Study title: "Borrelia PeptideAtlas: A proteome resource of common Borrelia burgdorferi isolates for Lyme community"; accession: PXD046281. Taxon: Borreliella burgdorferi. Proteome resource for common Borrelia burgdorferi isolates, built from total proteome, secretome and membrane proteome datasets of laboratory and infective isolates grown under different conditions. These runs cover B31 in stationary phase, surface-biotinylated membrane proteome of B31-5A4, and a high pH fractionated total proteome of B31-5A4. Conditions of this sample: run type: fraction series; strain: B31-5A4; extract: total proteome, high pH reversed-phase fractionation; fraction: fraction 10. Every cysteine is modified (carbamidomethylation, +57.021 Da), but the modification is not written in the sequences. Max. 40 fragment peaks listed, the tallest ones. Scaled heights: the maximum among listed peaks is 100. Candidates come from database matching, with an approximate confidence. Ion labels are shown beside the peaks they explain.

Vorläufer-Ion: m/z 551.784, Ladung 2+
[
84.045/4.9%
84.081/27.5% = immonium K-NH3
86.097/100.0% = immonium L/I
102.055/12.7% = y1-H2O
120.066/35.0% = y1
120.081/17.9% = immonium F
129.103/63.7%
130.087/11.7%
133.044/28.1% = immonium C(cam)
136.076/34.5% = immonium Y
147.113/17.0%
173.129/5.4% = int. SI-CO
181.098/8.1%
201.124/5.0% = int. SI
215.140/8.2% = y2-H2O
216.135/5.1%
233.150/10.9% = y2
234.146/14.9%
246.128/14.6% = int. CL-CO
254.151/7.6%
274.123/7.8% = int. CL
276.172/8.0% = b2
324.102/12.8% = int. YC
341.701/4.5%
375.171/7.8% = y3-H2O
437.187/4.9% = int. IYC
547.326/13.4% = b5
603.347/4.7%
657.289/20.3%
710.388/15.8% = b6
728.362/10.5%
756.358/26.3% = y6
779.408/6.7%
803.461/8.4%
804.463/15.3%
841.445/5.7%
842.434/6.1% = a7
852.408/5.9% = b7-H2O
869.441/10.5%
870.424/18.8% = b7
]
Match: FKASIYCLT
Assignment confidence: very high
PTMs: only the fixed ones
Molecular formula: C51H79N11O14S
Explained intensity: 66%
Cleavages seen: 6 of 8
Order not fixed by the main ion series: F1-K2, S4-I5